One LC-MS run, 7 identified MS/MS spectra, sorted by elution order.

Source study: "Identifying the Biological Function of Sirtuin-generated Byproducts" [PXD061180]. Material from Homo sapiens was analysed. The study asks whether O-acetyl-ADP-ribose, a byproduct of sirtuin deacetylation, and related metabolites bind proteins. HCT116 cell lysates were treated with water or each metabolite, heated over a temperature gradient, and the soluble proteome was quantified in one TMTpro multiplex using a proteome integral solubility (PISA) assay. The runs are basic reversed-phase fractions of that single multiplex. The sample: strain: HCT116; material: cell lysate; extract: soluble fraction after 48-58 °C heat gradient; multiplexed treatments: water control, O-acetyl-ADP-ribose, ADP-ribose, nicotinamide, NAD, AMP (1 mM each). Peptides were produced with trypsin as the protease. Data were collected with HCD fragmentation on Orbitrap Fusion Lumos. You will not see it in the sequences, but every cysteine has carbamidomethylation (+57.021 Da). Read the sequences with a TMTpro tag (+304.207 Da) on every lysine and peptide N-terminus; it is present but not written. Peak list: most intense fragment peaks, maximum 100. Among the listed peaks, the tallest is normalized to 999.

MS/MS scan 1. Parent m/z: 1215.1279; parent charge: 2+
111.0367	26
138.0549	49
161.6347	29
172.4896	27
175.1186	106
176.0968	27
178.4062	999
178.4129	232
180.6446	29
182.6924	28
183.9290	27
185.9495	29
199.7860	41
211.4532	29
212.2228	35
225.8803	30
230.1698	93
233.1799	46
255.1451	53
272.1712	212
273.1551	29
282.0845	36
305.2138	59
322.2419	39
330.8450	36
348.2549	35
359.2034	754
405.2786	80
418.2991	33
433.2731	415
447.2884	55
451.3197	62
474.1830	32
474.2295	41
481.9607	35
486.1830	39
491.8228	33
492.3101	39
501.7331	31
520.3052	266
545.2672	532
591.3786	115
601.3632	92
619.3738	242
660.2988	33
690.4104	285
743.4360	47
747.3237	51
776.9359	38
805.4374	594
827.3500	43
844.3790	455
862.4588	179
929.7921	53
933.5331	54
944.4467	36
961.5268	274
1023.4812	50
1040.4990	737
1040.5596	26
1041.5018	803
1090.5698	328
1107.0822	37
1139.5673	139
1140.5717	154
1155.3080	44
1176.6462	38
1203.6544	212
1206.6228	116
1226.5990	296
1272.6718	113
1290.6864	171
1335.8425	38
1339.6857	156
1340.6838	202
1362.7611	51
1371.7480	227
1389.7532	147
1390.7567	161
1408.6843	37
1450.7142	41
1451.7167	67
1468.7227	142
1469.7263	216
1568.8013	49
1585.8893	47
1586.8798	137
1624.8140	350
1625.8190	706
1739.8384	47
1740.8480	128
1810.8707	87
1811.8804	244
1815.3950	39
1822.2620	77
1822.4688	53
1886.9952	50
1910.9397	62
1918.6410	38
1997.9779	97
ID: QSVAN(deam)GVEISVPVPSDADSPR
Conf.: near certain, 99%
Competing matches: none
Mods: deamidation on N5 | Elemental formula: C97[13C]7H170N26[15N]2O38 | Mass error: +0.3 ppm | Bond coverage: 19 of 20 | Precursor neutral mass: 2428.241 Da
Fragment assignments: y1 (175.1186), y2 (272.1712), y3 (359.2034), y4 (474.2295), y5 (545.2672), y6 (660.2988), y7 (747.3237), y8 (844.3790), y10 (1040.4990), y11 (1139.5673), y12 (1226.5990), y13 (1339.6857), y14 (1468.7227), y16 (1624.8140), y17 (1739.8384), y18 (1810.8707), b1 (433.2731), b2 (520.3052), b3 (619.3738), b4 (690.4104), b5 (805.4374), b6 (862.4588), b7 (961.5268), b8 (1090.5698), b9 (1203.6544), b10 (1290.6864), b11 (1389.7532), y2-NH3 (255.1451), y8-NH3 (827.3500), y10-NH3 (1023.4812), y14-H2O (1450.7142), b3-H2O (601.3632), b10-H2O (1272.6718), b11-H2O (1371.7480), a1 (405.2786), a2 (492.3101), a3 (591.3786), a7 (933.5331), p-NH3++ (1206.6228), internal PSDAD (486.1830), tag ion (305.2138), y10 iso1 (1041.5018), y11 iso1 (1140.5717), y13 iso1 (1340.6838), b11 iso1 (1390.7567), y14-H2O iso1 (1451.7167), y14 iso1 (1469.7263)

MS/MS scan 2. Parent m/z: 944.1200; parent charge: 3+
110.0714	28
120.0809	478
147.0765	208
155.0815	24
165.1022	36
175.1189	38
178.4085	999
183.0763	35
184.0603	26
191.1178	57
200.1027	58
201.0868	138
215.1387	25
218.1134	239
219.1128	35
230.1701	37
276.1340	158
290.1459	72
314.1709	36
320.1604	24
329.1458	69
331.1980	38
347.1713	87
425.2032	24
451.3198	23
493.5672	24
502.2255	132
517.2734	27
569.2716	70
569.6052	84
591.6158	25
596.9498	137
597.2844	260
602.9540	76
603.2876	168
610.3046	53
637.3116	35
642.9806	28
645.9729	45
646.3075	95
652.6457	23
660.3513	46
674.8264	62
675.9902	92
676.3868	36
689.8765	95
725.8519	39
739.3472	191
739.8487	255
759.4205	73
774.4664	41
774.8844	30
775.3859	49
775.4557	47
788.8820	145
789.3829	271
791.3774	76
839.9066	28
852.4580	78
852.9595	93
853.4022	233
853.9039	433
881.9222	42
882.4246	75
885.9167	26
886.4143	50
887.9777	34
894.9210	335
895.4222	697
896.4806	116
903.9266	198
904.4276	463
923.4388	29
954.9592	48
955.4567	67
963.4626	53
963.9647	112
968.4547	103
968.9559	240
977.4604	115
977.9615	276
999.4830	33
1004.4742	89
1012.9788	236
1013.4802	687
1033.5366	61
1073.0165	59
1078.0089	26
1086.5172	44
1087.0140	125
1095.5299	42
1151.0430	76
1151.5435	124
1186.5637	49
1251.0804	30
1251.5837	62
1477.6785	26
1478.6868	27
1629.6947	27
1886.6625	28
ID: PEEVHHGEEEVETFAFQAEIAQ
Conf.: near certain, 99%
Competing matches: none
Mods: only the fixed ones | Elemental formula: C119[13C]7H185N29[15N]2O43 | Mass error: -1.3 ppm | Bond coverage: 16 of 21 | Precursor neutral mass: 2829.338 Da
Fragment assignments: y1 (147.0765), y2 (218.1134), y3 (331.1980), b3 (660.3513), b4 (759.4205), b5 (896.4806), b6 (1033.5366), b6++ (517.2734), b8++ (610.3046), b9++ (674.8264), b10 (1477.6785), b10++ (739.3472), b11++ (788.8820), b12++ (853.4022), b13++ (903.9266), b14++ (977.4604), b15++ (1012.9788), b16++ (1086.5172), y2-H2O (200.1027), y2-NH3 (201.0868), y3-NH3 (314.1709), y7-NH3 (789.3829), b13-H2O++ (894.9210), b14-H2O++ (968.4547), internal TFA (320.1604), internal QAE (329.1458), internal AFQ (347.1713), H immonium (110.0714), F immonium (120.0809), b10++ iso1 (739.8487), b12++ iso1 (853.9039), b13-H2O++ iso1 (895.4222), b10 iso1 (1478.6868)

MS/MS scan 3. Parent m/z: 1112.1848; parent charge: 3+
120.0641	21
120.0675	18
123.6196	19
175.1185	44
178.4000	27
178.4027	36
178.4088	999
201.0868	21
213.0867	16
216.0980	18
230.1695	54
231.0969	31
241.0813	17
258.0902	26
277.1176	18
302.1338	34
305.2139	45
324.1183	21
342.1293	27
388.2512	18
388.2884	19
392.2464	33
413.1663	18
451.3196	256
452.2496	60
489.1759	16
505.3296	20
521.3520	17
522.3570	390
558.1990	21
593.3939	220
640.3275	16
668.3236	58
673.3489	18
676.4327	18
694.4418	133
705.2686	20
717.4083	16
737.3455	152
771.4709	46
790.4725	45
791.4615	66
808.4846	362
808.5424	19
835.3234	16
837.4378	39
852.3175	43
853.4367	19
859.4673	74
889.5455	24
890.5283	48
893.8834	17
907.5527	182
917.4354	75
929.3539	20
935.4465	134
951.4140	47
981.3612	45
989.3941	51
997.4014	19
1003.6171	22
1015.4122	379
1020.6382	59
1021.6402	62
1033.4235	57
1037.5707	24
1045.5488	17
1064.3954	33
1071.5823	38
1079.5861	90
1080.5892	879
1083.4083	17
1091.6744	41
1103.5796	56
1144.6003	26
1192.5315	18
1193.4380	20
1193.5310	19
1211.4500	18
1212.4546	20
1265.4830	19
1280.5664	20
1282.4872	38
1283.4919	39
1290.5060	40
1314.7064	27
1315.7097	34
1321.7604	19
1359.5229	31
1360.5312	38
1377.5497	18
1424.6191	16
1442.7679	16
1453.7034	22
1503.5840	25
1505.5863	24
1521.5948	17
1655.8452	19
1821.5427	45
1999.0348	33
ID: M(ox)SES(ph)PTPCSGSSFEETEALVNTAAK
Conf.: near certain, 98%
Competing matches: none
Mods: oxidation on M1 and phosphorylation on S4 | Elemental formula: C124[13C]14H223N30[15N]4O54PS2 | Mass error: +1.4 ppm | Bond coverage: 16 of 24 | Precursor neutral mass: 3333.533 Da
Fragment assignments: y1 (451.3196), y2 (522.3570), y3 (593.3939), y4 (694.4418), y5 (808.4846), y6 (907.5527), y7 (1020.6382), y8 (1091.6744), y10 (1321.7604), b1 (452.2496), b3 (668.3236), b4 (835.3234), b6 (1033.4235), b8 (1290.5060), b9 (1377.5497), b11 (1521.5948), y2-NH3 (505.3296), y4-H2O (676.4327), y5-H2O (790.4725), y5-NH3 (791.4615), y6-H2O (889.5455), y6-NH3 (890.5283), y7-NH3 (1003.6171), b4-H3PO4 (737.3455), b6-H3PO4 (935.4465), b6-H2O (1015.4122), b8-H3PO4 (1192.5315), b9-H2O (1359.5229), b11-H2O (1503.5840), a3 (640.3275), internal EA (201.0868), internal ET-H2O (213.0867), internal NT (216.0980), internal ET (231.0969), internal PC (258.0902), internal FE (277.1176), internal TEA (302.1338), internal PCSGS (489.1759), tag ion (305.2139), y7 iso1 (1021.6402), b8-H3PO4 iso1 (1193.5310), b9-H2O iso1 (1360.5312)

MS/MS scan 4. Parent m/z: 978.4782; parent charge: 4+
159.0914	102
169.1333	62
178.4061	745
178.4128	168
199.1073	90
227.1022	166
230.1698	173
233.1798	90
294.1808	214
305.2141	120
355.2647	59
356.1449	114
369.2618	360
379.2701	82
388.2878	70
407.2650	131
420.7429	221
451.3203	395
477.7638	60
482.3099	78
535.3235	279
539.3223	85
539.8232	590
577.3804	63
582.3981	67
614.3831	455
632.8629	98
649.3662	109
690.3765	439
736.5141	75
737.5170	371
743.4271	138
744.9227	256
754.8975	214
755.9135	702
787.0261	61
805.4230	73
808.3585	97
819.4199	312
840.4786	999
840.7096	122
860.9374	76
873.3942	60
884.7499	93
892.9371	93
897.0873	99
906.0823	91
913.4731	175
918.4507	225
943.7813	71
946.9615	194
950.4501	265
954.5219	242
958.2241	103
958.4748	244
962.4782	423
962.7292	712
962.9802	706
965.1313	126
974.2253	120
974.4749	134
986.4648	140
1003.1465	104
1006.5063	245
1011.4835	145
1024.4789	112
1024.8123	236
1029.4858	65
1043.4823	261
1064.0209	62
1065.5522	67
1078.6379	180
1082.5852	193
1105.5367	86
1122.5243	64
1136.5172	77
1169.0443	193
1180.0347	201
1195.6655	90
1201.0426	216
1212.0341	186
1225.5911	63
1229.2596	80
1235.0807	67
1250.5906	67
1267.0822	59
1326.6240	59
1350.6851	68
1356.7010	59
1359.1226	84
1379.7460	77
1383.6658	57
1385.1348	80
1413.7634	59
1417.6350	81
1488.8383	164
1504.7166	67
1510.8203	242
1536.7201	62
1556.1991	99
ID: KPEDWDEEM(ox)DGEWEPPVIQNPEYK with a sodium ion in place of a proton (+21.982 Da) (unlocalised)
Conf.: very likely, 90%
Competing matches: none
Precursor neutral mass: 3909.884 Da
Fragment assignments: y1 (451.3203), y2 (614.3831), y3 (743.4271), y4 (840.4786), y4++ (420.7429), y5 (954.5219), y5++ (477.7638), y6 (1082.5852), y7 (1195.6655), y10 (1488.8383), y10++ (744.9227), y12++ (913.4731), y14++ (1006.5063), y15++ (1064.0209), b1 (737.5170), b1++ (369.2618), b3++ (482.3099), b4 (1078.6379), b4++ (539.8232), b5++ (632.8629), b6 (1379.7460), b6++ (690.3765), b7++ (754.8975), b8++ (819.4199), b9++ (892.9371), b10++ (950.4501), b12++ (1043.4823), b13++ (1136.5172), b14++ (1212.0341), y6-NH3 (1065.5522), p-CH4SO++++ (962.4782), p-NH3++++ (974.2253), internal PE-CO (199.1073), internal PE (227.1022), internal PPV (294.1808), internal PPVI (407.2650), internal PPVIQ (535.3235), internal PPVIQN (649.3662), W immonium (159.0914), tag ion (305.2141), p-CH4SO++++ iso1 (962.7292), p-CH4SO++++ iso2 (962.9802), p-NH3++++ iso1 (974.4749)

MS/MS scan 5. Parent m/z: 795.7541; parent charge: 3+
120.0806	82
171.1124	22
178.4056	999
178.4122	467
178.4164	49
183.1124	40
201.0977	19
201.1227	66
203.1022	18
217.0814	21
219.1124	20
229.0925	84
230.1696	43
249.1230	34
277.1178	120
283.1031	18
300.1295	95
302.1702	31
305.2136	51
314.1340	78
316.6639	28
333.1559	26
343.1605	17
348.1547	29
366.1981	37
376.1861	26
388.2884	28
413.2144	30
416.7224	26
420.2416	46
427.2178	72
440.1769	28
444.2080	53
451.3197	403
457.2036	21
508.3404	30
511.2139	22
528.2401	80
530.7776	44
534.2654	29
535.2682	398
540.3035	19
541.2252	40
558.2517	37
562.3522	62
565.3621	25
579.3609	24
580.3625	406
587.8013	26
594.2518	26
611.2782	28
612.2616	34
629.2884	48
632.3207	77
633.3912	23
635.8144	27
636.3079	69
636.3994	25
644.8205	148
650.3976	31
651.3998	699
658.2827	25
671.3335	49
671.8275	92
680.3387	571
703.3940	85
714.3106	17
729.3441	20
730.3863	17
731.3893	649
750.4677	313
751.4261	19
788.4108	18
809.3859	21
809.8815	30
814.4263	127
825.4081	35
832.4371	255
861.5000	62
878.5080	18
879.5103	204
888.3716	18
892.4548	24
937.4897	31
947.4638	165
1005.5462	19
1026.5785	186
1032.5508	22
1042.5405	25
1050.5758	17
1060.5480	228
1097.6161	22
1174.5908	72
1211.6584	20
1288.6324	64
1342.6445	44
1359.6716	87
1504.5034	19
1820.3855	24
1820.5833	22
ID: DDPVTN(deam)LNNAFEVAEK
Conf.: near certain, 99%
Competing matches: none
Mods: deamidation on N6 | Elemental formula: C92[13C]14H167N21[15N]4O36 | Mass error: +2.0 ppm | Bond coverage: 15 of 15 | Precursor neutral mass: 2384.240 Da
Fragment assignments: y1 (451.3197), y2 (580.3625), y3 (651.3998), y4 (750.4677), y5 (879.5103), y6 (1026.5785), y7 (1097.6161), y8 (1211.6584), b1 (420.2416), b2 (535.2682), b3 (632.3207), b4 (731.3893), b5 (832.4371), b6 (947.4638), b7 (1060.5480), b8 (1174.5908), b9 (1288.6324), b10 (1359.6716), y2-H2O (562.3522), y3-H2O (633.3912), y5-H2O (861.5000), y7-H2O++ (540.3035), b5-H2O (814.4263), b7-H2O (1042.5405), b10-NH3 (1342.6445), a4 (703.3940), a7 (1032.5508), internal VA (171.1124), internal VT-H2O (183.1124), internal NN-CO (201.0977), internal VT (201.1227), internal TN(deam) (217.0814), internal AF (219.1124), internal NN (229.0925), internal FE-CO (249.1230), internal FE (277.1178), internal NNA (300.1295), internal NAF (333.1559), internal N(deam)LN (343.1605), internal AFE (348.1547), internal FEV (376.1861), internal LNNA (413.2144), internal TN(deam)LN (444.2080), internal N(deam)LNN (457.2036), F immonium (120.0806), tag ion (305.2136)

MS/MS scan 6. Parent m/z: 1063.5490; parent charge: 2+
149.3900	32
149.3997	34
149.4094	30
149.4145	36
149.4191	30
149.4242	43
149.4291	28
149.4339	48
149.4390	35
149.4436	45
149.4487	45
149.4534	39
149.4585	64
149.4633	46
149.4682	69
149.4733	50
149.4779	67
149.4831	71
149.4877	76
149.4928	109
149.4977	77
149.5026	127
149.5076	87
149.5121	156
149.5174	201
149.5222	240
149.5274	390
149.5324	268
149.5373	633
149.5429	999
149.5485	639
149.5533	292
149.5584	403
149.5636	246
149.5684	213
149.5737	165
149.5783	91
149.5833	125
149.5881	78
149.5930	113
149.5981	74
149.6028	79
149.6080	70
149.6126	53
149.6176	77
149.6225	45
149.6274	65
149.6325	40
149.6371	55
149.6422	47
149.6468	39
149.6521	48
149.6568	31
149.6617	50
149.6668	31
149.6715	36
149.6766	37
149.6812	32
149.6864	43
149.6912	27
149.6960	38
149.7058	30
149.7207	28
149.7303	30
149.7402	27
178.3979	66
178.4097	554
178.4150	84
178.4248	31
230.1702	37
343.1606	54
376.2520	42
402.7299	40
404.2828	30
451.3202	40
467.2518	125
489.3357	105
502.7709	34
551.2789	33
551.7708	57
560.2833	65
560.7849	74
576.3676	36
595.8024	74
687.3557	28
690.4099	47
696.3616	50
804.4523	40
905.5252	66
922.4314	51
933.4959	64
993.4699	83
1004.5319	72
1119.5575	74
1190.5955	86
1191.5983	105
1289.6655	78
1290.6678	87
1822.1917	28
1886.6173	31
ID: AISNNEADAVTLDGGLVY
Conf.: very likely, 90%
Competing matches: none
Mods: only the fixed ones | Elemental formula: C86[13C]7H149N21[15N]2O33 | Mass error: -1.4 ppm | Bond coverage: 10 of 17 | Precursor neutral mass: 2125.083 Da
Fragment assignments: b1 (376.2520), b2 (489.3357), b3 (576.3676), b4 (690.4099), b5 (804.4523), b6 (933.4959), b7 (1004.5319), b8 (1119.5575), b9 (1190.5955), b10 (1289.6655), b9 iso1 (1191.5983), b10 iso1 (1290.6678)

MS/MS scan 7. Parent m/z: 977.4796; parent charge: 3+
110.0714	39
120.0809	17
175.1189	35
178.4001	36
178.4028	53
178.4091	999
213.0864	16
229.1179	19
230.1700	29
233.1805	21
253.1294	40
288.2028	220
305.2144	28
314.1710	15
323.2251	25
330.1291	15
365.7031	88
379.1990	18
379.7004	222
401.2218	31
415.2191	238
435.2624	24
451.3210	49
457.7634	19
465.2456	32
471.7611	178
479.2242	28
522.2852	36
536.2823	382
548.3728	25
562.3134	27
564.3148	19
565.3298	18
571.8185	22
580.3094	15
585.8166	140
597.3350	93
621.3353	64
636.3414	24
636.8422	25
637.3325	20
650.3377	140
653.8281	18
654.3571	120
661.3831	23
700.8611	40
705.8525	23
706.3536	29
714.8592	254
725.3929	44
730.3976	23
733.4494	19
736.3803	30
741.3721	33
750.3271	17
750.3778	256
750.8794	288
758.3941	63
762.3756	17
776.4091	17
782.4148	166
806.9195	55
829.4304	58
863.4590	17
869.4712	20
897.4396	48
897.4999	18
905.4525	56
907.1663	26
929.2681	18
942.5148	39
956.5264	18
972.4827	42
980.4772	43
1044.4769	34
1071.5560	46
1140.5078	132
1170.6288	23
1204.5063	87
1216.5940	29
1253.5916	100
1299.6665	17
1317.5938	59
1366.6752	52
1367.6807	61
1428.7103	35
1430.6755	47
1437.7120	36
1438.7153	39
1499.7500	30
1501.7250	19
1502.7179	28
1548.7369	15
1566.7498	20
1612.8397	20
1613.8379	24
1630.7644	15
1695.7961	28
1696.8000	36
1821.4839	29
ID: CVGHALEVEEALLCM(ox)DGAGPPDLR selected as M+1
Conf.: near certain, 99%
Competing matches: none
Mods: oxidation on M15 | Elemental formula: C117[13C]7H202N32[15N]2O41S3 | Bond coverage: 21 of 23 | Precursor neutral mass: 2929.417 Da (M+1 peak)
Fragment assignments: y1 (175.1189), y2 (288.2028), y5 (597.3350), y6 (654.3571), y7 (725.3929), y8 (782.4148), y9 (897.4396), y10 (1044.4769), y11 (1204.5063), y12 (1317.5938), y13 (1430.6755), y14 (1501.7250), y15 (1630.7644), b1 (465.2456), b2 (564.3148), b3 (621.3353), b4 (758.3941), b4++ (379.7004), b5 (829.4304), b5++ (415.2191), b6 (942.5148), b6++ (471.7611), b7 (1071.5560), b7++ (536.2823), b8 (1170.6288), b8++ (585.8166), b9 (1299.6665), b9++ (650.3377), b10 (1428.7103), b10++ (714.8592), b11 (1499.7500), b11++ (750.3778), b12 (1612.8397), b12++ (806.9195), b13++ (863.4590), y5-NH3 (580.3094), y6-H2O (636.3414), y6-NH3 (637.3325), y10-CH4SO (980.4772), y11-CH4SO (1140.5078), y12-CH4SO (1253.5916), y13-CH4SO (1366.6752), y14-CH4SO (1437.7120), y15-CH4SO (1566.7498), y16-CH4SO (1695.7961), b10-H2O++ (705.8525), b11-H2O++ (741.3721), a4 (730.3976), internal PD (213.0864), internal EV (229.1179), internal ALE (314.1710), internal EEA (330.1291), H immonium (110.0714), tag ion (305.2144), b10-H2O++ iso1 (706.3536), b11++ iso1 (750.8794), y13-CH4SO iso1 (1367.6807), y14-CH4SO iso1 (1438.7153), y14 iso1 (1502.7179), b12 iso1 (1613.8379), y16-CH4SO iso1 (1696.8000)